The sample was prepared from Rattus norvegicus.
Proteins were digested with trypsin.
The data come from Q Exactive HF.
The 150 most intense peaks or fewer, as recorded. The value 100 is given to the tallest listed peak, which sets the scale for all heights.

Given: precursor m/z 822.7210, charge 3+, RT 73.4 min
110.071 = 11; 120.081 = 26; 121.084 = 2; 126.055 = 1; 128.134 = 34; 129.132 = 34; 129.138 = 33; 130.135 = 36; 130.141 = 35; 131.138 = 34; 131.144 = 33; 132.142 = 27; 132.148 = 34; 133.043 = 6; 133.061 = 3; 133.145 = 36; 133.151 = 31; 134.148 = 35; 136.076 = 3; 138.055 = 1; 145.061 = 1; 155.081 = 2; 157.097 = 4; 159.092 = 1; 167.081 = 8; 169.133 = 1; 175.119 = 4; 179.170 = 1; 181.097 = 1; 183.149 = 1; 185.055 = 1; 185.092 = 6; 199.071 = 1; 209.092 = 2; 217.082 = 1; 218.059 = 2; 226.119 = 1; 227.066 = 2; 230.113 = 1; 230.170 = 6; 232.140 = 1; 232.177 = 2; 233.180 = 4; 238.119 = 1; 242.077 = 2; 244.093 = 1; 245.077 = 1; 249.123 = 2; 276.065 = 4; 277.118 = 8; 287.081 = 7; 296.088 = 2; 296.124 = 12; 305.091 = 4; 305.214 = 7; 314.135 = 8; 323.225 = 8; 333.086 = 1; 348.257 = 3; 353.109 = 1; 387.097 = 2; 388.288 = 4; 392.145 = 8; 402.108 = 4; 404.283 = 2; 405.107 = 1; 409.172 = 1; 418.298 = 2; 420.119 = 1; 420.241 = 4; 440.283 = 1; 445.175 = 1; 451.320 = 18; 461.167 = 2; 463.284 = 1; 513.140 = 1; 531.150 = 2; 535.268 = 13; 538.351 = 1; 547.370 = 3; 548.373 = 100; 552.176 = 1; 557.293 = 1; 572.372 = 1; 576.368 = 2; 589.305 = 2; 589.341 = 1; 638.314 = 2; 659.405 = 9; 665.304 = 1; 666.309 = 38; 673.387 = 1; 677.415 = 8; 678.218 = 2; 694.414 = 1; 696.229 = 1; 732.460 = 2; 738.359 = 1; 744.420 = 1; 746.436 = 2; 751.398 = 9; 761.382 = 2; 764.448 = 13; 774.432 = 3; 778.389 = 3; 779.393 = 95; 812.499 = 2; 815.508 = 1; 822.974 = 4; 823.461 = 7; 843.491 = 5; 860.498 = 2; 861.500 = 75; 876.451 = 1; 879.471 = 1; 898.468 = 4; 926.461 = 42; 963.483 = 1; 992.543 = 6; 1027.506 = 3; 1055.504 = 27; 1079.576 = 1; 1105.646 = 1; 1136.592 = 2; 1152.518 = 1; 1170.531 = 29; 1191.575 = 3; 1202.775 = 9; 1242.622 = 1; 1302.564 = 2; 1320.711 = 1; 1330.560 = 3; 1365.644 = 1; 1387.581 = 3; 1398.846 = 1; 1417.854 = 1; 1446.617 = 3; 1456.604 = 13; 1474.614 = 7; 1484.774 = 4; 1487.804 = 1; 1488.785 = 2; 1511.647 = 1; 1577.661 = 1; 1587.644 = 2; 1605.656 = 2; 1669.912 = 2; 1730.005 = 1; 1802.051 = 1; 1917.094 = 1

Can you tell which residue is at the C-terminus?
Residue: lysine (K).

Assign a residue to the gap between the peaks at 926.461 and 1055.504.
For a gap of 129.043, the match is glutamate (E), with residue mass 129.043.

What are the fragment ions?
451.32 y1, 548.37 y2, 677.42 y3, 764.45 y4, 861.50 y5, 992.54 y6, 1079.58 y7, 1136.59 y8, 420.24 b1, 535.27 b2, 666.31 b3, 779.39 b4, 926.46 b5, 1055.50 b6, 1170.53 b7, 1330.56 b8, 1387.58 b9, 1474.61 b10, 1605.66 b11, 659.41 y3-H2O, 746.44 y4-H2O, 843.49 y5-H2O, 761.38 b4-H2O, 1152.52 b7-H2O, 1456.60 b10-H2O, 1587.64 b11-H2O, 638.31 a3, 751.40 a4, 898.47 a5, 1027.51 a6, 1302.56 a8, 1446.62 a10, 1577.66 a11, 145.06 internal-GS, 157.10 internal-PS-CO, 167.08 internal-PS-H2O, 185.09 internal-PS, 199.07 internal-SE-H2O, 217.08 internal-SE, 218.06 internal-C[Carbamidomethyl]G, 227.07 internal-ED-H2O, 245.08 internal-ED, 249.12 internal-FE-CO, 276.07 internal-DC[Carbamidomethyl], 277.12 internal-FE, 287.08 internal-C[Carbamidomethyl]GS-H2O, 296.12 internal-PSE-H2O, 305.09 internal-C[Carbamidomethyl]GS, 314.14 internal-PSE, 333.09 internal-DC[Carbamidomethyl]G, 387.10 internal-EDC[Carbamidomethyl]-H2O, 392.15 internal-FED, 405.11 internal-EDC[Carbamidomethyl], 420.12 internal-DC[Carbamidomethyl]GS, 445.18 internal-MPSE, 552.18 internal-FEDC[Carbamidomethyl], 120.08 imm(F), 133.04 imm(C(cam)), 305.21 tag ion, 128.13 reporter, 129.13 reporter, 129.14 reporter, 130.14 reporter, 130.14 reporter, 131.14 reporter, 131.14 reporter, 132.14 reporter, 132.15 reporter, 133.15 reporter, 133.15 reporter, 134.15 reporter, 121.08 imm(F) 13C

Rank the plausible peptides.
  [TMTpro]-DDMIFEDC[Carbamidomethyl]GSMPSEPK[TMTpro] (confidence 99%)

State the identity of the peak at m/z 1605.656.
At m/z 1605.656 the ion is b11, which denotes the first 11 residues (DDMIFEDCGSM), charge 1+.

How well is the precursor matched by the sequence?
The theoretical m/z is 822.7209, which gives an error of +0.1 ppm.

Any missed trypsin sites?
None.

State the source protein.
Sodium/potassium-transporting ATPase subunit beta-1 (Atp1b1, P07340), residues 119 to 134.